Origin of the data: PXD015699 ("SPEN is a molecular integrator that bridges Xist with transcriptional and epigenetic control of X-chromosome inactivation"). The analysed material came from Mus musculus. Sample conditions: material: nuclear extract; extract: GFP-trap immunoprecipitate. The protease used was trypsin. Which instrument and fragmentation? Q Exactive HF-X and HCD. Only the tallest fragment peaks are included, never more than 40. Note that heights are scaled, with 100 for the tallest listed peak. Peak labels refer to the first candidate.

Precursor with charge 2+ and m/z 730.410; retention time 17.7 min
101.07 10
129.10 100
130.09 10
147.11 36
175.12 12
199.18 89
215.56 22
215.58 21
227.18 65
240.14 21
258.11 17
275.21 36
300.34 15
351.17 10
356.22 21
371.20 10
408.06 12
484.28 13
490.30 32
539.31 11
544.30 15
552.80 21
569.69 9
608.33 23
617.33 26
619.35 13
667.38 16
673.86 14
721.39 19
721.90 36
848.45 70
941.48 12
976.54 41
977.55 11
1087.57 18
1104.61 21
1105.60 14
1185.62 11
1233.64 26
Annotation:
- immonium Q, 101.07
- y1-H2O+, 129.10
- y1-NH3+, 130.09
- y1+, 147.11
- a2+, 199.18
- b2+, 227.18
- int EQ, 258.11
- y2+, 275.21
- b3+, 356.22
- b4+, 484.28
- y4+, 490.30
- y9-NH3++, 544.30
- y9++, 552.80
- y10-H2O++, 608.33
- y10++, 617.33
- y5+, 619.35
- y11++, 673.86
- parent-H2O++, 721.39
- parent-NH3++, 721.90
- y7+, 848.45
- y8+, 976.54
- y9-NH3+, 1087.57
- y9+, 1104.61
- b10+, 1185.62
- y10+, 1233.64
Top hit: LLEQKTQESQKK
Probability: 99%
Modifications: none
Elemental formula: C62H110N18O22
Calculated mass: 1458.8042 Da
Cleavages seen: 9 of 11
Precursor neutral mass: 1458.805 Da
Order taken from the database: T6-Q7, S9-Q10